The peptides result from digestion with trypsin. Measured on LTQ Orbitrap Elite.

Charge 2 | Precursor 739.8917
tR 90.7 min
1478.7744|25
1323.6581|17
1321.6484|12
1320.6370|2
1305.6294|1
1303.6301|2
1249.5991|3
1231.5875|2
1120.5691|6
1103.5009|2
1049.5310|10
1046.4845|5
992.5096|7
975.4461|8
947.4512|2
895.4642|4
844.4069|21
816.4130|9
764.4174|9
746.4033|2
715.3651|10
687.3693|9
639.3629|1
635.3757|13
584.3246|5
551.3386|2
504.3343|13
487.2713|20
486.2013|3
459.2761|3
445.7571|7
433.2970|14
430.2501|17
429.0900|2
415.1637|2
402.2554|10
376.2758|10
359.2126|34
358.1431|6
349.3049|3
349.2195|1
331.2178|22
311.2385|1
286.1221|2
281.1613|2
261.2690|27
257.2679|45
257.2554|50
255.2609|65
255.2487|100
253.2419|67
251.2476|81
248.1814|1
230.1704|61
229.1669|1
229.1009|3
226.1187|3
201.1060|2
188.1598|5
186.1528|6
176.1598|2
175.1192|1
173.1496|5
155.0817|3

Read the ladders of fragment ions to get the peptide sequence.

The precursor ion at m/z 739.8917 carries charge 2+, so its neutral mass is 1477.769 Da.

y series, reading in from the C-terminus, initial value water plus a proton (19.018):
y1 376.2758: +357.2580 = K(+229.16)
y2 433.2970: +57.0212 = G
y3 504.3343: +71.0373 = A
y4 635.3757: +131.0414 = M
y5 764.4174: +129.0417 = E
y6 895.4642: +131.0468 = M
y7 992.5096: +97.0454 = P
y8 1049.5310: +57.0214 = G
y9 1120.5691: +71.0381 = A
Taking the last y ion from MH+ leaves 358.21 = E with the terminal +229.16

For the b series, read from the N-terminus and start from a proton (1.007):
b1 359.2126: +358.2053 = E with the terminal +229.16
b2 430.2501: +71.0375 = A
b3 487.2713: +57.0212 = G
b4 584.3246: +97.0533 = P
b5 715.3651: +131.0405 = M
b6 844.4069: +129.0418 = E
b7 975.4461: +131.0392 = M
b8 1046.4845: +71.0384 = A
b9 1103.5009: +57.0164 = G
Whole peptide (MH+, less water) minus the last b ion: 357.26 = K(+229.16)

Matched peptide: [+229.1629]-EAGPMEMAGK[+229.1629]. Calculated mass: 1477.767 Da.

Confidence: 99%
Annotation: 230.17 -> whole tag, 359.21 -> b1, 1478.77 -> precursor, 331.22 -> a1, 844.41 -> b6, 487.27 -> b3, 430.25 -> b2, 433.30 -> y2, 635.38 -> y4, 504.33 -> y3, 376.28 -> y1, 715.37 -> b5, 402.26 -> a2, 1049.53 -> y8, 816.41 -> a6, 687.37 -> a5, 764.42 -> y5, 975.45 -> b7, 992.51 -> y7, 358.14 -> internal-PME, 1120.57 -> y9, 1046.48 -> b8, 584.32 -> b4, 895.46 -> y6, 459.28 -> a3, 226.12 -> internal-AGP, 1103.50 -> b9, 415.16 -> internal-GPME, 286.12 -> internal-GPM, 746.40 -> y5-H2O, 947.45 -> a7